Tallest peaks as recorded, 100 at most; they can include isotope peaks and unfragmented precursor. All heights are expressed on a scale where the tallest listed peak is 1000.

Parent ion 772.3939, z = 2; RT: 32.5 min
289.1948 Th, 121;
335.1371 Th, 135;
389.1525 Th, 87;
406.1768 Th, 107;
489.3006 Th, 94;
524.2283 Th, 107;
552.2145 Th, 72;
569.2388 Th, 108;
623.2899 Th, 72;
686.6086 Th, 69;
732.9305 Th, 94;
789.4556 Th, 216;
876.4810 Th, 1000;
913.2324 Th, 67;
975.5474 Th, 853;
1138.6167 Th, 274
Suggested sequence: SFGNYVSSNVTVAAK
Estimated confidence: high
Could also be: none close
Modified residues: none; Elemental formula: C68H106N18O23; Calculated mass: 1542.7678 Da; Mass error: +3.5 ppm; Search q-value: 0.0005
Assigned peaks: internal GNY = 335.1371; b4-NH3 = 389.1525; b4 = 406.1768; y5 = 489.3006; b5-NH3 = 552.2145; b5 = 569.2388; y8 = 789.4556; y9 = 876.4810; y10 = 975.5474; y11 = 1138.6167

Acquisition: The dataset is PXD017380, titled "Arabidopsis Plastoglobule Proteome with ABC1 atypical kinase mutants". The sample under study is from Arabidopsis thaliana. Conditions of this sample: strain: Col-0; time: 2.5 weeks growth; medium: soil, 16 hour photoperiod. Peptides were generated by digestion with trypsin. Instrument: Q Exactive.